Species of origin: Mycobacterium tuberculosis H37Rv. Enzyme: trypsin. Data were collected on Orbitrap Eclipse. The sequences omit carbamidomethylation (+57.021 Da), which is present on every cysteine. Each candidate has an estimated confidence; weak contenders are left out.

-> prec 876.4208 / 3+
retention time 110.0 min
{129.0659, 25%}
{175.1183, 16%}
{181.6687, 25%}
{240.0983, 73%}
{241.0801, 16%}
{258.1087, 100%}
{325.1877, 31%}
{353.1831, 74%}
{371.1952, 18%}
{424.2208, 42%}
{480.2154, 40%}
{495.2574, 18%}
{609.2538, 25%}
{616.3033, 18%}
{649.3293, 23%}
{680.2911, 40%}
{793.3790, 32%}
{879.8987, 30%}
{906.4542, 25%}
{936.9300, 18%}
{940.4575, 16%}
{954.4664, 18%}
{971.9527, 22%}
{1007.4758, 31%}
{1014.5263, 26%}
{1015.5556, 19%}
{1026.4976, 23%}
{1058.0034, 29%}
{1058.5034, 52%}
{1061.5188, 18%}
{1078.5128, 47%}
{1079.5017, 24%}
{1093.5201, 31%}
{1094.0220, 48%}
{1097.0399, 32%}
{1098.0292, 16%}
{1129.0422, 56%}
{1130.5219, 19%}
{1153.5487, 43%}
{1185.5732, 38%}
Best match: EQIAATAAISAGDQSIGDLIAEAM[Oxidation]DK, carrying a sodium ion in place of a proton (+21.982 Da) at an undetermined site - 90%
Protein match: Chaperonin GroEL 2 (groEL2, P9WPE7); Protein positions: 141-166; Measured neutral mass: 2626.241 Da
Labelled peaks:
- 129.0659: AG internal
- 240.0983: b2-H2O
- 241.0801: b2-NH3
- 258.1087: b2
- 353.1831: b3-H2O
- 371.1952: b3
- 424.2208: b4-H2O
- 480.2154: y4
- 495.2574: b5-H2O
- 609.2538: y5
- 680.2911: y6
- 793.3790: y7
- 879.8987: y17^2
- 906.4542: y8
- 971.9527: y19^2
- 1007.4758: y20^2
- 1058.0034: y21^2
- 1058.5034: y21^2 M+1
- 1061.5188: y22-CH4SO^2
- 1078.5128: y10
- 1093.5201: y22^2
- 1094.0220: y22^2 M+1
- 1097.0399: y23-CH4SO^2
- 1129.0422: y23^2
- 1185.5732: y24^2